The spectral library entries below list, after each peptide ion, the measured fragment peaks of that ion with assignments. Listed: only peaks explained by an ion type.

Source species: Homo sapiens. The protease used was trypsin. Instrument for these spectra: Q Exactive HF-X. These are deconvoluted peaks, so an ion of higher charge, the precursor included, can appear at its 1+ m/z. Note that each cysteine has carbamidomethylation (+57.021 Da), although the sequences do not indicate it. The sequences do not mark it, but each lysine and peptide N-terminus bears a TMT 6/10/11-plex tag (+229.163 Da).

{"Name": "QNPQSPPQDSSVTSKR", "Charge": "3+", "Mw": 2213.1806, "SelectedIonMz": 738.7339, "peaks": [[175.119,0.04,"y1"],[226.118,0.03,"PQ internal"],[230.170,0.10,"cleaved tag"],[313.150,0.02,"PQS internal"],[323.171,0.01,"PPQ internal"],[330.233,0.04,"a1"],[358.228,0.10,"b1"],[438.197,0.04,"PPQD internal"],[444.276,0.03,"a2"],[472.271,0.19,"b2"],[669.387,0.02,"a4"],[697.383,0.07,"b4"],[703.429,0.01,"y4-NH3"],[720.456,0.02,"y4"],[756.419,0.04,"a5"],[766.402,0.05,"b5-H2O"],[784.414,0.14,"b5"],[993.587,0.24,"y7"],[1108.612,0.03,"y8"],[1221.604,0.02,"b9"],[1333.724,0.13,"y10"],[1430.777,0.32,"y11"],[1517.808,0.09,"y12"],[1628.840,0.01,"y13-NH3"],[1724.913,0.01,"y14-H2O"],[1742.920,0.11,"y14"],[1856.963,0.02,"y15"],[2214.186,1.00,"prec"]]}
ID confidence: 0.99